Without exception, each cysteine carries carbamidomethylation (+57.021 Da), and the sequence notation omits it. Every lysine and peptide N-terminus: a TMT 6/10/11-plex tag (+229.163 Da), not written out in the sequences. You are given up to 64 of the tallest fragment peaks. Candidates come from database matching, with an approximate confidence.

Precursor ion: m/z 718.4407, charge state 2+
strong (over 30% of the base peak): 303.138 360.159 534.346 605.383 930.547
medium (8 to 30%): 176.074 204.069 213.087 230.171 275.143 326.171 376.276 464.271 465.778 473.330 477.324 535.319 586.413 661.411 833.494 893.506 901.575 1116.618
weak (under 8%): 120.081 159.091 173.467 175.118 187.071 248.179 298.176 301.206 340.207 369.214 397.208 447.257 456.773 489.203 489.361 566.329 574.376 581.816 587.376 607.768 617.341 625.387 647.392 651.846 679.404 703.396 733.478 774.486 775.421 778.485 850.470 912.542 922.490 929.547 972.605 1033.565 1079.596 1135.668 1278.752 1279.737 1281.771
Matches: {"AYAPAFPLK": "90%"}
Error: +1.9 ppm; Bonds covered: 7 of 8; Stretches of unproven order: P4-A5
Peak labels: y1 376.28; tag ion 230.17; y6 901.58; y3 586.41; b2 464.27; b6 850.47; F immonium 120.08; b1 301.21; b5 703.40; y7 972.61; y4 733.48; y2 489.36; y8 1135.67

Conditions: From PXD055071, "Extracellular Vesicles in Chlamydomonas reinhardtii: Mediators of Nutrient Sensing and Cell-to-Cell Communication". This one is from Chlamydomonas reinhardtii. Recorded for this sample: material: extracellular vesicles from culture medium. Proteins were subjected to digestion with trypsin. The fragmentation method was HCD, and the measurements were made on Orbitrap Fusion.